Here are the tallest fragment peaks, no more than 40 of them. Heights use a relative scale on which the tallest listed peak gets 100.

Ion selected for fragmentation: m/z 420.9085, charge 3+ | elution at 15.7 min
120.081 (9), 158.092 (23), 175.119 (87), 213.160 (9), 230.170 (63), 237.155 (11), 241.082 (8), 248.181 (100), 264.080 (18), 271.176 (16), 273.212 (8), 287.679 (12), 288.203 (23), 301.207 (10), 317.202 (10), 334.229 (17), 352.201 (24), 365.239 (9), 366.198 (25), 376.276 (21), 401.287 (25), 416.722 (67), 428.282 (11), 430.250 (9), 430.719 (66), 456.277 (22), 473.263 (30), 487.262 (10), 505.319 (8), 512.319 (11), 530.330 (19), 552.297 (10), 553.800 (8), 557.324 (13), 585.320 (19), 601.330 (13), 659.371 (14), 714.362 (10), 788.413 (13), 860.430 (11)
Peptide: [+229.1629]-SREEELLR (0.99)
Precursor error: +0.0 ppm | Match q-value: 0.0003
Ions assigned: 175.119 y(1) +R, 288.203 y(2) +L, 401.287 y(3) +L, 530.330 y(4) +E, 659.371 y(5) +E, 788.413 y(6) +E, 317.202 b(1) +[+229.1629]-S, 237.155 b(2)++ +R, 366.198 b(4)++ +EE, 860.430 b(5) +E, 430.719 b(5)++, 487.262 b(6)++ +L, 158.092 y(1)-NH3, 271.176 y(2)-NH3, 512.319 y(4)-H2O, 456.277 b(2)-NH3, 585.320 b(3)-NH3, 714.362 b(4)-NH3, 230.170 cleaved tag

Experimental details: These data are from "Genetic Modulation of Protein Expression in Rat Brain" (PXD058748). The sample was obtained from Rattus norvegicus. The sample: material: whole brain. The digest was prepared with trypsin. Data were collected with HCD fragmentation on Orbitrap Fusion.